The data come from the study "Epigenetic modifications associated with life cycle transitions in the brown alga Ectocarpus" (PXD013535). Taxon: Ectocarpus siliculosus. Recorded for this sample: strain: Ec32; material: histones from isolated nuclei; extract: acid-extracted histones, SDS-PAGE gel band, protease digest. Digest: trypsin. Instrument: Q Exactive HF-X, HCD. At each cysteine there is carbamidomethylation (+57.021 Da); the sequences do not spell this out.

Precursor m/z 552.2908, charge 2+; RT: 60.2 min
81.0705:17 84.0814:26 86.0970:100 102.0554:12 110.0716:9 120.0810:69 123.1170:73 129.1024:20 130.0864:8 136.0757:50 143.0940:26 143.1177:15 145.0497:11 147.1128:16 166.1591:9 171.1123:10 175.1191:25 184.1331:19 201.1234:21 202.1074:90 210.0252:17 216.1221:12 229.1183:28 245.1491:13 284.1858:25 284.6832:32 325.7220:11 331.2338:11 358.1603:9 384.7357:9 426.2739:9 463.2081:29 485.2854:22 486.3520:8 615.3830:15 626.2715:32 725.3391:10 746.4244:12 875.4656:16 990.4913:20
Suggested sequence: IDEMELVVR 0.99
Modified residues: none; Molecular formula: C47H82N12O16S; Mass error: -2.0 ppm; Bond coverage: 5 of 8; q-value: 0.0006; Organism: Ectocarpus siliculosus; Neutral mass: 1102.567 Da; Order not fixed by the main ion series: E5-V8
Matched peaks: imm L/I = 86.0970 | imm E = 102.0554 | y1 = 175.1191 | a2 = 201.1234 | b2 = 229.1183 | b3 = 358.1603 | y5 = 615.3830 | y6 = 746.4244 | y7 = 875.4656 | y8 = 990.4913